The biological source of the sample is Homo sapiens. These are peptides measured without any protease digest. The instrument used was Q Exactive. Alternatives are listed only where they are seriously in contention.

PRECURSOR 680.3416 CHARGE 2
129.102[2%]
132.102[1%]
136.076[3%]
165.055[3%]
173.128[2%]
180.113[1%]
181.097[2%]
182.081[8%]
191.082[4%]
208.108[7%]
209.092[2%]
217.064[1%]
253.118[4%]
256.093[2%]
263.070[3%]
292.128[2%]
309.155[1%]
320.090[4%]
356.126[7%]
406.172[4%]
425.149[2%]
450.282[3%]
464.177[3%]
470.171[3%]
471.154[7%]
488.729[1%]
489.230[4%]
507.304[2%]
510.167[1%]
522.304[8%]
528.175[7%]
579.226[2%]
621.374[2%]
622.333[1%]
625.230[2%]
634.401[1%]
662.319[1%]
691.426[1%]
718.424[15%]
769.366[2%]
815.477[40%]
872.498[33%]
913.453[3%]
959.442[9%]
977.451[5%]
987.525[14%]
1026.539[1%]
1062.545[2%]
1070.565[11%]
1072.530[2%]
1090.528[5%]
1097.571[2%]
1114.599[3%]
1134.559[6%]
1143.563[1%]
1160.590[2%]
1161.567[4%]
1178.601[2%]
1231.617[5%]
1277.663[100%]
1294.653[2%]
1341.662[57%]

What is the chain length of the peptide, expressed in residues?
Peptide length = 12 residues.

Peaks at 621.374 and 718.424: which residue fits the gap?
The gap comes to 97.050. The residue that fits is proline (P), residue mass 97.053.

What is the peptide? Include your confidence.
QPM[Oxidation]DGPPVRIAY
Probability: 0.99
Close rivals: -

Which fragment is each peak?
imm(Y) 136.076
y1 182.081
b2-18 208.108
b2-17 209.092
y2 253.118
M[Oxidation]D internal 263.070
b3-64 309.155
M[Oxidation]DG internal 320.090
b3-17 356.126
PPVR internal 450.282
b4-18 470.171
b4-17 471.154
b9-17^2+ 489.230
y4 522.304
b5-17 528.175
y5 621.374
b6-17 625.230
PPVRIA internal 634.401
y6 718.424
y7 815.477
y8 872.498
b9-17 977.451
y9 987.525
y10-64 1070.565
b10-17 1090.528
b11-64 1114.599
y10 1134.559
b11-18 1160.590
b11-17 1161.567
b11 1178.601
y11 1231.617

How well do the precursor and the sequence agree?
m/z (calc) = 680.3399; error = +2.5 ppm.

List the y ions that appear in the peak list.
y1, y2, y4, y5, y6, y7, y8, y9, y10 and y11.

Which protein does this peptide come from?
Xylosyltransferase 2 (XYLT2, Q9H1B5), residues 225 to 236.

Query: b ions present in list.
b11.